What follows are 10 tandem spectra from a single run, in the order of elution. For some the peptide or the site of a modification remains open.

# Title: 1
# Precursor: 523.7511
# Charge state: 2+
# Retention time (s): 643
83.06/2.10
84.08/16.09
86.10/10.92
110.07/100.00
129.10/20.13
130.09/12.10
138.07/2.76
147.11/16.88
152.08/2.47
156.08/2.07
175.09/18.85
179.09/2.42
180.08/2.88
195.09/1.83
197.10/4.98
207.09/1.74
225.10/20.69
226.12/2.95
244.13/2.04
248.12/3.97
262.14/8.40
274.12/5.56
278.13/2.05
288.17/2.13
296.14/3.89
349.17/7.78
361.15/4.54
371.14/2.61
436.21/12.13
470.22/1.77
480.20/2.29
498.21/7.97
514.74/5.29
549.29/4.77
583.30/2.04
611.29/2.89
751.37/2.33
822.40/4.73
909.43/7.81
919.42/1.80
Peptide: no peptide assigned

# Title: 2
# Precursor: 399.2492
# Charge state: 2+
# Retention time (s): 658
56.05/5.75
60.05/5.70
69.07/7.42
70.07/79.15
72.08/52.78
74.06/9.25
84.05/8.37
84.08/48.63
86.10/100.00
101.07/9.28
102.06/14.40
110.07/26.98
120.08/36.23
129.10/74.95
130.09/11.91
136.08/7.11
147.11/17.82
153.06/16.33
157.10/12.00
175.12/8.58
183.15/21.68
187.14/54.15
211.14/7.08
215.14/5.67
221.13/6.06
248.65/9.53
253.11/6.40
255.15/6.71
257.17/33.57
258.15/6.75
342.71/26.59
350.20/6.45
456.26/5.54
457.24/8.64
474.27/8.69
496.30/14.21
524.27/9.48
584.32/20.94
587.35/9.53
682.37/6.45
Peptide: IPIQQAK (confidence 80%); alternatively something unlisted (confidence 20%)
Interpreted peaks:
m/z 147.11: y1
m/z 474.27: y4
m/z 587.35: y5
m/z 342.71: y6^2
m/z 211.14: b2
m/z 129.10: y1-H2O
m/z 130.09: y1-NH3
m/z 456.26: y4-H2O
m/z 457.24: y4-NH3
m/z 183.15: a2
m/z 70.07: imm(P)
m/z 84.05: imm(Q-NH3)
m/z 84.08: imm(K-NH3)
m/z 86.10: imm(L/I)
m/z 101.07: imm(Q)

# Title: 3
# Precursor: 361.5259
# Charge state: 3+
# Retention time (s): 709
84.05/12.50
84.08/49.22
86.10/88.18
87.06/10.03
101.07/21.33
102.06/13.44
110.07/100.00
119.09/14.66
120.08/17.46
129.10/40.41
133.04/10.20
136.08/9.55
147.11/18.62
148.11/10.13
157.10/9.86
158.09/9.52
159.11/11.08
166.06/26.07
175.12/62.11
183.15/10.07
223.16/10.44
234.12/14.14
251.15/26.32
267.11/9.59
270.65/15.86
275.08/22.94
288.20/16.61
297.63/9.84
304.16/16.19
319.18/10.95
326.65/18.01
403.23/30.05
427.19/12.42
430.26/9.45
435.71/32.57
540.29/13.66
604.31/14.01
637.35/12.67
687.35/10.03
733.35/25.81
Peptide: not identified

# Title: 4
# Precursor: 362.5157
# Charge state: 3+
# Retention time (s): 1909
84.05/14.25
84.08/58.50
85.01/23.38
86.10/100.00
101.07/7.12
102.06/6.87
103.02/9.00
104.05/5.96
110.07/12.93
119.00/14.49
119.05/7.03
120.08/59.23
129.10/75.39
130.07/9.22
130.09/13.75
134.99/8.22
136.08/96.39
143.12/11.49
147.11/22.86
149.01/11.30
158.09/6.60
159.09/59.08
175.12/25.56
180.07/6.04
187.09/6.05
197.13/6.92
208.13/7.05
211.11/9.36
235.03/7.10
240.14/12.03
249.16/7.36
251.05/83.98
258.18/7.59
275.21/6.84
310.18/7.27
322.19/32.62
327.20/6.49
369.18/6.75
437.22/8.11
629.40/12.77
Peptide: EKEVYDFR (confidence 50%); alternatively something unlisted (confidence 50%)
Interpreted peaks:
m/z 175.12: y1
m/z 322.19: y2
m/z 437.22: y3
m/z 158.09: y1-NH3
m/z 240.14: b2-H2O
m/z 369.18: b3-H2O
m/z 102.06: a1
m/z 84.05: imm(E-H2O)
m/z 84.08: imm(K-NH3)
m/z 120.08: imm(F)
m/z 136.08: imm(Y)

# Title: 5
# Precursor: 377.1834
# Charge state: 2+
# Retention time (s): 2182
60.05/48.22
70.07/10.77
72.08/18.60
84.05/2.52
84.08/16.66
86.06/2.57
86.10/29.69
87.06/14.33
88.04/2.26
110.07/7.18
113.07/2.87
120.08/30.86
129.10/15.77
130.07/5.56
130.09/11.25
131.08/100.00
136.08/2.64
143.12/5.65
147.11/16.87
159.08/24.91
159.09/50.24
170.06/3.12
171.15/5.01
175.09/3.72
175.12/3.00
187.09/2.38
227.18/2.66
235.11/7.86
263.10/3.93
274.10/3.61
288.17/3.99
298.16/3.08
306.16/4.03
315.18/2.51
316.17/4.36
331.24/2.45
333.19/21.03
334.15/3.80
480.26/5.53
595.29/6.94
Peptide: unknown

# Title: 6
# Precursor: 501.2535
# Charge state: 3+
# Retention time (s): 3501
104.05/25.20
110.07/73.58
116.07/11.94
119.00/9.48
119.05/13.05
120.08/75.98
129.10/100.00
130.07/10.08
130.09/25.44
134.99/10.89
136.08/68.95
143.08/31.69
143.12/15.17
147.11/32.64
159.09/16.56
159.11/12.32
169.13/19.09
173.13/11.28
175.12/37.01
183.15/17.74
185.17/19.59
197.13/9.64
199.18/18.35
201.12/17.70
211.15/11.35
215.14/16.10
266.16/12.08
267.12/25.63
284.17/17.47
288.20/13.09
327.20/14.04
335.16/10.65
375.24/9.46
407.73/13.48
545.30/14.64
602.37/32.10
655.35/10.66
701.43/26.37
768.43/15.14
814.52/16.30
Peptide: MYNDPIIEEIHK (confidence 70%); alternatively something unlisted (confidence 30%)
Interpreted peaks:
m/z 147.11: y1
m/z 284.17: y2
m/z 655.35: y5
m/z 768.43: y6
m/z 129.10: y1-H2O
m/z 130.09: y1-NH3
m/z 266.16: y2-H2O
m/z 267.12: a2
m/z 104.05: imm(M)
m/z 110.07: imm(H)
m/z 136.08: imm(Y)

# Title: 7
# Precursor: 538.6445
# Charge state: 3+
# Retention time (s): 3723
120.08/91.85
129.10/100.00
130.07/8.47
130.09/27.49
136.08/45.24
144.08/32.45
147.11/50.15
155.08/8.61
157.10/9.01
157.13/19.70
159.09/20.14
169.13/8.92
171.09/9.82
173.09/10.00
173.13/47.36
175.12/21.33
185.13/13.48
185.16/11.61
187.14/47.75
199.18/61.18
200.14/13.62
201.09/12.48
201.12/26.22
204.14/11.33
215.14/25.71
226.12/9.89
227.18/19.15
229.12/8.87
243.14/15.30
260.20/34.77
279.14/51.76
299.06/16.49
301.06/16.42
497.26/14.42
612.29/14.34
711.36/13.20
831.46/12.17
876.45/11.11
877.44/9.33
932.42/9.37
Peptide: ILEALDKTNQLDIK (confidence 85%); alternatively something unlisted (confidence 15%)
Molecular formula: C71H124N18O24 | Precursor mass error: +5.0 ppm | Stretches of unproven order: E3-K7, T8-D12
Interpreted peaks:
m/z 147.11: y1
m/z 260.20: y2
m/z 831.46: y7
m/z 227.18: b2
m/z 129.10: y1-H2O
m/z 130.09: y1-NH3
m/z 199.18: a2

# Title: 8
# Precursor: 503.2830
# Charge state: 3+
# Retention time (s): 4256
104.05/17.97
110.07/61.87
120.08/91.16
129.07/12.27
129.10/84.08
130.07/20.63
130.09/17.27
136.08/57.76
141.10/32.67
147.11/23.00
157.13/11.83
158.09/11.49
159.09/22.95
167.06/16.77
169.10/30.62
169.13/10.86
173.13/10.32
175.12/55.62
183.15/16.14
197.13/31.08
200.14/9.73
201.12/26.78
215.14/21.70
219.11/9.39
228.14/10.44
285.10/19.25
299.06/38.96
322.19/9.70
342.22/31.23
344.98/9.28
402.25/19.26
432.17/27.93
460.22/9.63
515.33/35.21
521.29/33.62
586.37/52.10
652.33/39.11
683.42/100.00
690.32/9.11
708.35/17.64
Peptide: EYKGFTVPAINIR (confidence 90%)
Molecular formula: C70H110N18O19 | Precursor mass error: +5.1 ppm | Stretches of unproven order: E1-V7, N11-I12
Interpreted peaks:
m/z 175.12: y1
m/z 402.25: y3
m/z 515.33: y4
m/z 586.37: y5
m/z 683.42: y6
m/z 342.22: y6^2
m/z 158.09: y1-NH3
m/z 460.22: b4-H2O
m/z 120.08: imm(F)
m/z 136.08: imm(Y)

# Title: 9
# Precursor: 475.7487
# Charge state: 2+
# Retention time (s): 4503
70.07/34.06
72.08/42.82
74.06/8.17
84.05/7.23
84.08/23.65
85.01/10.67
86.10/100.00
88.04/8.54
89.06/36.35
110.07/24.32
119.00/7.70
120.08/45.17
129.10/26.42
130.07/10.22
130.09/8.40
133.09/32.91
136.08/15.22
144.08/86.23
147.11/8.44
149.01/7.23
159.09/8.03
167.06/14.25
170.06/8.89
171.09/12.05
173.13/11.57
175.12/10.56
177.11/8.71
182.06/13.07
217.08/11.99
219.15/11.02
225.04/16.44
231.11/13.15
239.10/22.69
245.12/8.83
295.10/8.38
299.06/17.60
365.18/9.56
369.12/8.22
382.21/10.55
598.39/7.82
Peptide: no confident match

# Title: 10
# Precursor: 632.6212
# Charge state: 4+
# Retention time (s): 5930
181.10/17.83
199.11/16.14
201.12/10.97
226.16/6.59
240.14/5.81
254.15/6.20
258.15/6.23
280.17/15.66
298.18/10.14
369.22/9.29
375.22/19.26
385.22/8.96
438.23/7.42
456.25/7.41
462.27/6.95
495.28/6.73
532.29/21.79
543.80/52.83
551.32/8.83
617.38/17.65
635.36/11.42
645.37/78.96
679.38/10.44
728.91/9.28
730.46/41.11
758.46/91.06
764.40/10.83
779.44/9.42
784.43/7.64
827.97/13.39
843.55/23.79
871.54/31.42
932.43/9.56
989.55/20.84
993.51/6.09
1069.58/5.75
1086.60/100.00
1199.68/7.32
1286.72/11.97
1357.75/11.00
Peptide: no reliable match

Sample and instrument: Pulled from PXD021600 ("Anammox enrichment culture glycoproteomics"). The study's record names Candidatus Kuenenia stuttgartensis and Candidatus Brocadia sapporoensis. The study characterises the surface-layer protein glycosylation of anammox bacteria, mainly Ca. Kuenenia stuttgartiensis, using a new untargeted glycoproteomics approach that bins glycan masses from high-resolution shotgun proteomics data. Enrichment culture biomass and a gel-isolated putative surface-layer protein of Ca. Brocadia sapporoensis were analysed. Bead-beating lysis, TCA precipitation, reduction/alkylation, trypsin digestion, HLB desalting, optional ZIC glycopeptide enrichment or in-gel digestion; nanoLC C18 on Q Exactive Plus, DDA top10 (MS2 17K or 140K resolution). Recorded for this sample: material: enrichment culture biomass. The proteins underwent trypsin digestion. The technique used to fragment the peptides was HCD.